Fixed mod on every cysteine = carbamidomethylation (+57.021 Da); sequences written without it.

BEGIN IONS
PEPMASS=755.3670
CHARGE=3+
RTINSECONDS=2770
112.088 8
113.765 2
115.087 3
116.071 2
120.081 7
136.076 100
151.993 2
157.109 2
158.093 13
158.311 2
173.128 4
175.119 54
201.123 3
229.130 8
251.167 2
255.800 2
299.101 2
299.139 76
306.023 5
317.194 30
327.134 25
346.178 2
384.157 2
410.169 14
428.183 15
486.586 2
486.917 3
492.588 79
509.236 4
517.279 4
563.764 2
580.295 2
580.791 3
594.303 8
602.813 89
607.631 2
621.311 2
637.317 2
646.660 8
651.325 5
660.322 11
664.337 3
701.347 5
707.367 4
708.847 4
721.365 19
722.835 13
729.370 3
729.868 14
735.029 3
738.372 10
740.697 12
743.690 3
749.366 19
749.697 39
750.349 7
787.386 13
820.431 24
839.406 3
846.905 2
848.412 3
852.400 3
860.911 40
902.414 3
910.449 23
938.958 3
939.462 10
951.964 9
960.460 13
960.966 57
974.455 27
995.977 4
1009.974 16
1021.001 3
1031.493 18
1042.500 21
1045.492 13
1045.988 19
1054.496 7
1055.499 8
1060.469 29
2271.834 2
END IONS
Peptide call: YYTVFDRDNNRVGFAEAAR, confident, 99%
Theoretical neutral mass: 2263.0770 Da | Mass error: +0.9 ppm | Share of listed intensity explained: 77% | From protein: Cathepsin D (CTSD, P07339) | Residues: 393-411 | Stretches of unproven order: V4-D6, N9-R11, A15-E16
Assignments:
* 175.12 = y1
* 317.19 = y3
* 517.28 = y5
* 664.34 = y6
* 721.37 = y7
* 820.43 = y8
* 602.81 = y11(2+)
* 660.32 = y12(2+)
* 738.37 = y13(2+)
* 646.66 = y17(3+)
* 327.13 = b2
* 428.18 = b3
* 1060.47 = b8
* 722.84 = b11(2+)
* 974.46 = b16(2+)
* 1009.97 = b17(2+)
* 1045.49 = b18(2+)
* 157.11 = y1-18
* 158.09 = y1-17
* 229.13 = y2-17
* 594.30 = y11-17(2+)
* 651.33 = y12-18(2+)
* 729.37 = y13-18(2+)
* 729.87 = y13-17(2+)
* 860.91 = y15-17(2+)
* 910.45 = y16-17(2+)
* 960.97 = y17-17(2+)
* 1042.50 = y18-17(2+)
* 410.17 = b3-18
* 509.24 = b4-18
* 299.14 = a2
* 749.37 = prec-18(3+)
* 749.70 = prec-17(3+)
* 173.13 = internal TV-28
* 201.12 = internal TV
* 112.09 = imm. R-17
* 120.08 = imm. F
* 136.08 = imm. Y
* 1045.99 = b18(2+) 13C

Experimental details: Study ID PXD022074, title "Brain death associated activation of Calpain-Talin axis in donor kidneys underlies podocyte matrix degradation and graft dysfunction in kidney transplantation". The sample under study is from Homo sapiens. Recorded for this sample: run type: fraction series; material: kidney cortex biopsy, pooled; fraction: gel slice 18. The protease here was trypsin. What were the spectra measured on? Q Exactive HF.